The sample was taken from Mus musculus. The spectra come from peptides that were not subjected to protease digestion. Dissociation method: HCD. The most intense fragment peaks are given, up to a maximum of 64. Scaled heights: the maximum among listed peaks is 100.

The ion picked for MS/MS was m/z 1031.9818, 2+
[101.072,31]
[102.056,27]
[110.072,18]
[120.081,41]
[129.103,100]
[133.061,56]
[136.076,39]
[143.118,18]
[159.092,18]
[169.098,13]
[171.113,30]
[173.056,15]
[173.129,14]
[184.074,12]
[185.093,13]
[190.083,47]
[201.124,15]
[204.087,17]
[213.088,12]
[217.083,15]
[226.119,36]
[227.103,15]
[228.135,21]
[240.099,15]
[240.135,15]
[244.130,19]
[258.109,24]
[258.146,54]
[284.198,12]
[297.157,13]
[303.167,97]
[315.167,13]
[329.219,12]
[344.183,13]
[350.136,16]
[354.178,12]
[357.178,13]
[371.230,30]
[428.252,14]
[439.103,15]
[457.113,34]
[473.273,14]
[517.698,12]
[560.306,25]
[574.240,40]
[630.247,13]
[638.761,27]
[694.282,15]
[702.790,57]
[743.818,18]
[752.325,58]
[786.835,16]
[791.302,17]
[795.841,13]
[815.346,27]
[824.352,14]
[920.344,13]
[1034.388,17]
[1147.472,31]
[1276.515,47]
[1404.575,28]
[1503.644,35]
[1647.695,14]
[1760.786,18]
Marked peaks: 133.061 y1 | 190.083 y2 | 303.167 y3 | 473.273 y5 | 560.306 y6 | 791.302 b6 | 920.344 b7 | 1034.388 b8 | 1147.472 b9 | 574.240 b9(2+) | 1276.515 b10 | 638.761 b10(2+) | 1404.575 b11 | 702.790 b11(2+) | 1503.644 b12 | 752.325 b12(2+) | 795.841 b13(2+) | 1647.695 b14 | 824.352 b14(2+) | 1760.786 b15 | 173.056 y2-NH3 | 630.247 b10-NH3(2+) | 694.282 b11-NH3(2+) | 743.818 b12-NH3(2+) | 786.835 b13-H2O(2+) | 815.346 b14-H2O(2+) | 143.118 int(GI-CO) | 171.113 int(GI) | 226.119 int(VSG-H2O) | 228.135 int(NL) | 240.099 int(EQ-H2O) | 240.135 int(SGI-H2O) | 244.130 int(VSG) | 258.109 int(EQ) | 258.146 int(SGI) | 284.198 int(GII) | 297.157 int(QVS-H2O) | 315.167 int(QVS) | 357.178 int(ENL) | 371.230 int(SGII) | 101.072 Q immonium | 102.056 E immonium
Ranking:
- RENEM[Oxidation]DENLEQVSGIIGN - confident
Elemental formula: C82H135N25O35S; Calculated mass: 2061.9273 Da; Precursor error: +10.5 ppm; Explained intensity: 71%; Backbone bonds with an ion: 12 of 17; Protein match: Synaptosomal-associated protein 25 (Snap25, P60879); Position in protein: 142-159; Order not shown by the fragments: R1-D6